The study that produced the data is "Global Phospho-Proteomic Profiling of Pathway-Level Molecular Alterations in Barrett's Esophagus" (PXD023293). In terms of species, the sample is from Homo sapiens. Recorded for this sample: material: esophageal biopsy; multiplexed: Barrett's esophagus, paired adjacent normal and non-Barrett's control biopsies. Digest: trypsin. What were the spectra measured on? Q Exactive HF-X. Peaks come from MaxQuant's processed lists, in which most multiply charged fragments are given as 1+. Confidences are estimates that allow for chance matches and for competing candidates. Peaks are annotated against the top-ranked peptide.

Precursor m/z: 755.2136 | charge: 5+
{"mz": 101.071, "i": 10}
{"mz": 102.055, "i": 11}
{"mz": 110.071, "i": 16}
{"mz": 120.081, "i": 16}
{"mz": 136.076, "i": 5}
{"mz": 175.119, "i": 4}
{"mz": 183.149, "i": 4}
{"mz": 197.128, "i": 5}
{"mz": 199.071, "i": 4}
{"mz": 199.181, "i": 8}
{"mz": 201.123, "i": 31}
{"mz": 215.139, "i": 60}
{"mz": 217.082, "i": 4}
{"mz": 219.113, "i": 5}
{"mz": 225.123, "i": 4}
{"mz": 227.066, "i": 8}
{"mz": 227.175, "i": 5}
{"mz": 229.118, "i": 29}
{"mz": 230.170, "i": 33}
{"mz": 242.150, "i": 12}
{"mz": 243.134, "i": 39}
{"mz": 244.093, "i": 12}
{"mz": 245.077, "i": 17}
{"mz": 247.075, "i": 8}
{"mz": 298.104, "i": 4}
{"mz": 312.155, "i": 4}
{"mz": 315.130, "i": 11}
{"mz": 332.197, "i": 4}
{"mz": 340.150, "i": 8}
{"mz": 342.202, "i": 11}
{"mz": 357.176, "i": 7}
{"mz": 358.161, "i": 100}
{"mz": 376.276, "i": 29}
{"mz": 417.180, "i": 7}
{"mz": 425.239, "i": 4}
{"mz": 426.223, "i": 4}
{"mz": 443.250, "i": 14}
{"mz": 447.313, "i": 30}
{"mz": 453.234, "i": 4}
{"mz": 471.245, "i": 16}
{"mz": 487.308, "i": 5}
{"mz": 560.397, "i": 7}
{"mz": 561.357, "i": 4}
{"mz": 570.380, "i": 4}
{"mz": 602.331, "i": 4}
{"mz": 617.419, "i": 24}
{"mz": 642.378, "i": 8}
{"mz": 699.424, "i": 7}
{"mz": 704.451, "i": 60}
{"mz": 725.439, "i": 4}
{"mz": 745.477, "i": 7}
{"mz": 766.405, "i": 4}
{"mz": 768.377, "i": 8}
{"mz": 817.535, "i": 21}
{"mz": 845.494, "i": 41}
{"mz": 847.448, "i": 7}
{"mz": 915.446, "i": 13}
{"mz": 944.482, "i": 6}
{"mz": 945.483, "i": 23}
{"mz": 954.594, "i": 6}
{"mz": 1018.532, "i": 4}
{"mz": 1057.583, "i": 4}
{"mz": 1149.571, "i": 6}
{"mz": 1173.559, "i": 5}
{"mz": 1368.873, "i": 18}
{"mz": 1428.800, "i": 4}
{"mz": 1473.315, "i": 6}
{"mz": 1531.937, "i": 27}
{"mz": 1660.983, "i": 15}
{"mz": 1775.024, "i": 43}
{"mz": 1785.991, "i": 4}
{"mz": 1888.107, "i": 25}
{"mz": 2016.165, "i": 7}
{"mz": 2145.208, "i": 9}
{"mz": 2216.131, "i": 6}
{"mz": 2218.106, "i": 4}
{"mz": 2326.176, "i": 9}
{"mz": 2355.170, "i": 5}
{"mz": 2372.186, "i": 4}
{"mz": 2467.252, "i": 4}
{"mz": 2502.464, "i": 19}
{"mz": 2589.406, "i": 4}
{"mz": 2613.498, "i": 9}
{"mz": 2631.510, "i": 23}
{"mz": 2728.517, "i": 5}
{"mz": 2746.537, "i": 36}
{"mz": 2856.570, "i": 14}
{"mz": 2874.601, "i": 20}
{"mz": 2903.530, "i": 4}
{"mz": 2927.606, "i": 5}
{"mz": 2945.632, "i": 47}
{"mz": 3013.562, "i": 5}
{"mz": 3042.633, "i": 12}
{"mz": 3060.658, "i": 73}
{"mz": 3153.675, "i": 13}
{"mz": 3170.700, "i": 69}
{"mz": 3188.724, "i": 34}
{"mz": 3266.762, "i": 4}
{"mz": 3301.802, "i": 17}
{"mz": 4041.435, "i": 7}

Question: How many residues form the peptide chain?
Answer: Residue count: 27.

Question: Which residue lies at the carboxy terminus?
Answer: It is lysine (K).

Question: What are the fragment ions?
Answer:
- 376.28: y1
- 447.31: y2
- 560.40: y3
- 617.42: y4
- 704.45: y5
- 817.54: y6
- 954.59: y7
- 1368.87: y9
- 1531.94: y10
- 1660.98: y11
- 1775.02: y12
- 1888.11: y13
- 2016.17: y14
- 2145.21: y15
- 2502.46: y16
- 2631.51: y17
- 2746.54: y18
- 2874.60: y19
- 2945.63: y20
- 1473.32: y20^2
- 3060.66: y21
- 3188.72: y22
- 3301.80: y23
- 243.13: b2
- 358.16: b3
- 471.25: b4
- 2613.50: y17-18
- 2728.52: y18-18
- 2856.57: y19-18
- 1428.80: y19-18^2
- 2927.61: y20-18
- 3042.63: y21-18
- 3170.70: y22-18
- 225.12: b2-18
- 340.15: b3-18
- 453.23: b4-18
- 215.14: a2
- 443.25: a4
- 199.18: int. LL-28
- 201.12: int. LS
- 217.08: int. ED-28
- 227.07: int. ED-18
- 227.18: int. LL
- 229.12: int. DL
- 242.15: int. LQ
- 244.09: int. QD
- 245.08: int. ED
- 315.13: int. QDA
- 342.20: int. DLL
- 357.18: int. LQD
- 487.31: int. EK[+229.1629]
- 602.33: int. DEK[+229.1629]
- 101.07: imm. Q
- 102.06: imm. E
- 110.07: imm. H
- 136.08: imm. Y
- 230.17: intact tag

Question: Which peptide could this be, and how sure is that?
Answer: {"LEDLLQDAQDEK[+229.1629]EQLNEYK[+229.1629]GHLSGLAK[+229.1629]": "99%"}

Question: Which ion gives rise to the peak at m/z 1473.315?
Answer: m/z 1473.315 represents y20^2, namely the last 20 residues (AQDEKEQLNEYKGHLSGLAK), charge 2+.